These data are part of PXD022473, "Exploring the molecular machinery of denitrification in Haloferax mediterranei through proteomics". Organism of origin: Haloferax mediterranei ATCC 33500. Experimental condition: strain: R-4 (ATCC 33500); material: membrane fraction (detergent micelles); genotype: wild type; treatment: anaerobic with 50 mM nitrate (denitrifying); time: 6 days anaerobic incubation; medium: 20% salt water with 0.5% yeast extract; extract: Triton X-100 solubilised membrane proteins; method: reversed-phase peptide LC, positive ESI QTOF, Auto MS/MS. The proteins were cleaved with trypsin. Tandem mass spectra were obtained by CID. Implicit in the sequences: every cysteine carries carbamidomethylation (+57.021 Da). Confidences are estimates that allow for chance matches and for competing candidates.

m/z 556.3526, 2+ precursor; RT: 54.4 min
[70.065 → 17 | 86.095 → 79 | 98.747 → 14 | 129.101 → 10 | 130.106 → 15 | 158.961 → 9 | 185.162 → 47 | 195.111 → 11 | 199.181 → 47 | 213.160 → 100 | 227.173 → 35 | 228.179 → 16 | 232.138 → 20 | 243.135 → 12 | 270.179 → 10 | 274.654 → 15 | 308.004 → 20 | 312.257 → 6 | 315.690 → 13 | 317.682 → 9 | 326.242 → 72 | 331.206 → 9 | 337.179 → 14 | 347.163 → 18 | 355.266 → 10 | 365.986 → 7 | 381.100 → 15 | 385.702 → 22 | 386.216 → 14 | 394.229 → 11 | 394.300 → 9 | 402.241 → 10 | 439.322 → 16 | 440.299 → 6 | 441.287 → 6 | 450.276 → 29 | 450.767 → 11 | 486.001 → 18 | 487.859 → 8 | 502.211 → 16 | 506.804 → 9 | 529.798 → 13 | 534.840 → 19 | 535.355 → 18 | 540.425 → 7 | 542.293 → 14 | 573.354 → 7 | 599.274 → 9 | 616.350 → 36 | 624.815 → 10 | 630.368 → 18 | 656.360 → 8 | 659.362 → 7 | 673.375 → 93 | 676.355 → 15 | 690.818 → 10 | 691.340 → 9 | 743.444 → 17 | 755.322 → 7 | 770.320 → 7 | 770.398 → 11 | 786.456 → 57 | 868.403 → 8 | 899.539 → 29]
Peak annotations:
213.16: b2
673.38: y7
86.10: imm L/I
326.24: b3
786.46: y8
185.16: a2
199.18: int(LI-CO)
616.35: y6
227.17: int(LI)
450.28: y9 2+
899.54: y9
232.14: y2
535.36: b6-H2O
439.32: b4
331.21: y3
656.36: y7-NH3
Match: VLIIGGGK(carb)VGR (prob. 0.85); or none of these (prob. 0.15)
Chemical formula: C49H90N16O13; Intensity explained: 55%; Protein's organism: Haloferax mediterranei; Observed mass: 1110.691 Da; Stretches of unproven order: V1-L2, G6-K8, G10-R11